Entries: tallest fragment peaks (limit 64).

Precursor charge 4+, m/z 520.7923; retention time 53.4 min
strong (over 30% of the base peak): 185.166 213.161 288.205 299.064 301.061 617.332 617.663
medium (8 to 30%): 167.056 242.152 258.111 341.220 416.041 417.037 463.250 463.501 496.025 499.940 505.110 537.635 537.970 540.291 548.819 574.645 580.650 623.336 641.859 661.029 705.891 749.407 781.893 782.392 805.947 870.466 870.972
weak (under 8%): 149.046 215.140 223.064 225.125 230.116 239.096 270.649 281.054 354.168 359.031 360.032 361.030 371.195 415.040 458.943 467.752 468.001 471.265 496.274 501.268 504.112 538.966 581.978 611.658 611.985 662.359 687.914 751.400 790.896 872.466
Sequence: VLQELSQWTVRSIHDLR (almost certain, 99%)
Modified residues: none
Formula: C92H150N28O27
Calculated monoisotopic mass: 2079.1225 Da
Bonds covered: 10 of 16
Organism: Homo sapiens
Measured neutral mass: 2079.140 Da
Marked peaks:
* 185.166 = a2
* 213.161 = b2
* 270.649 = y4 2+
* 288.205 = y2
* 341.220 = b3
* 371.195 = int. LQE
* 467.752 = y15 4+
* 468.001 = y15 4+ isotope
* 496.025 = y16 4+
* 496.274 = y16 4+ isotope
* 499.940 = y12 3+
* 537.635 = y13 3+
* 537.970 = y13 3+ isotope
* 540.291 = y4
* 548.819 = y9 2+
* 580.650 = y14 3+
* 623.336 = y15 3+
* 641.859 = y10 2+
* 661.029 = y16 3+
* 662.359 = b11-NH3 2+
* 705.891 = y11 2+
* 749.407 = y12 2+
* 805.947 = y13 2+
* 870.466 = y14 2+
* 870.972 = y14 2+ isotope

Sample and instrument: Species sampled: Homo sapiens. Digestion protease: trypsin. Fragment ions were generated by HCD.